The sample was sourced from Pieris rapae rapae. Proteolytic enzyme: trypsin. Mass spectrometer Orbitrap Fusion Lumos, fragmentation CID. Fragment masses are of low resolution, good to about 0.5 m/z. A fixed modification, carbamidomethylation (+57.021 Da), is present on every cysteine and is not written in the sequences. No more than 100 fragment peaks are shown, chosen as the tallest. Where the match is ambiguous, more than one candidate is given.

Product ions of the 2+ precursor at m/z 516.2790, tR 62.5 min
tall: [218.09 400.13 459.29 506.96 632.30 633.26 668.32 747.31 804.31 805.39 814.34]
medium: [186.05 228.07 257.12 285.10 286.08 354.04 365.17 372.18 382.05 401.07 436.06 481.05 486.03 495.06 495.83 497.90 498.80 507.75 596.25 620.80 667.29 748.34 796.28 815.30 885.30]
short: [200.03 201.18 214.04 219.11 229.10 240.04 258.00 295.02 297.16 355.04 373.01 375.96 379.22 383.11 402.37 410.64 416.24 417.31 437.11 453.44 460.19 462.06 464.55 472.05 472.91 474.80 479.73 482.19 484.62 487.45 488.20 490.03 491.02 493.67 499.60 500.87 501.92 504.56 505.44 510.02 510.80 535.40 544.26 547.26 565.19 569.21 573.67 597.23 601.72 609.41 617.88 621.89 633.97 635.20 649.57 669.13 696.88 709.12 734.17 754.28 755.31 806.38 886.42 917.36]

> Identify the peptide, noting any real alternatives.
GGLGDPVAFAK
How sure: 99%

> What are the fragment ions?
218.09 = y2, 228.07 = b3, 257.12 = a4, 285.10 = b4, 365.17 = y3, 382.05 = b5-18, 383.11 = b5-18 13C, 400.13 = b5, 401.07 = b5 13C, 436.06 = y4, 437.11 = y4 13C, 459.29 = y9^2, 596.25 = b7, 597.23 = b7 13C, 632.30 = y6, 633.26 = y6 13C, 667.29 = b8, 747.31 = y7, 748.34 = y7 13C, 796.28 = b9-18, 804.31 = y8, 805.39 = y8 13C, 814.34 = b9, 815.30 = b9 13C, 885.30 = b10, 886.42 = b10 13C, 917.36 = y9

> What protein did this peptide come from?
ADP/ATP translocase (PIBRA_LOCUS10692, A0A9P0TW21, Pieris brassicae), residues 5 to 15; it is shared, with other genes numbering 1.

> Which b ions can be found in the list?
b3, b4, b5, b7, b8, b9 and b10.